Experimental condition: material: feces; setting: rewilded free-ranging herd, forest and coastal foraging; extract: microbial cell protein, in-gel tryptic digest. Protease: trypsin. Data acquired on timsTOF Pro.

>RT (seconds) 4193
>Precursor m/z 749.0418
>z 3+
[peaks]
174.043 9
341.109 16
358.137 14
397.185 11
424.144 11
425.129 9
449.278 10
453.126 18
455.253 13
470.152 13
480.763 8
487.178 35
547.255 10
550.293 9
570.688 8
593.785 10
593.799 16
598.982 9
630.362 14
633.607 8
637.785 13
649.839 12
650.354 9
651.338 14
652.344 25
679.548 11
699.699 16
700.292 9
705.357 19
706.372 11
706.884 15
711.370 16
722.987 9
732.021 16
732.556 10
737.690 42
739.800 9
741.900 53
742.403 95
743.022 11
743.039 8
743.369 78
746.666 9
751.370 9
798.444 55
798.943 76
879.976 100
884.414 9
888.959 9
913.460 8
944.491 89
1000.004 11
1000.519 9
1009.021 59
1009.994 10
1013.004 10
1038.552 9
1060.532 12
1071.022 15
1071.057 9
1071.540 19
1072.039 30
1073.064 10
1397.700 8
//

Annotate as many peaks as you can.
{"652.344": "y6", "649.839": "y11++", "706.372": "y12++", "741.900": "y13++", "798.444": "y14++", "879.976": "y15++", "944.491": "y16++", "1009.021": "y17++", "358.137": "b3", "487.178": "b4", "1060.532": "b9", "1000.004": "y17-H2O++", "1000.519": "y17-NH3++", "341.109": "b3-NH3", "470.152": "b4-NH3", "743.039": "parent-H2O+++", "743.369": "parent-NH3+++", "742.403": "y13++ 13C", "798.943": "y14++ 13C"}

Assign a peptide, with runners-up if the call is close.
NNEEYLALIFEKEGSYLGR (99%)

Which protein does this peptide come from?
Sulfhydryl oxidase (QSOX1, F1MM32), residues 184 to 202.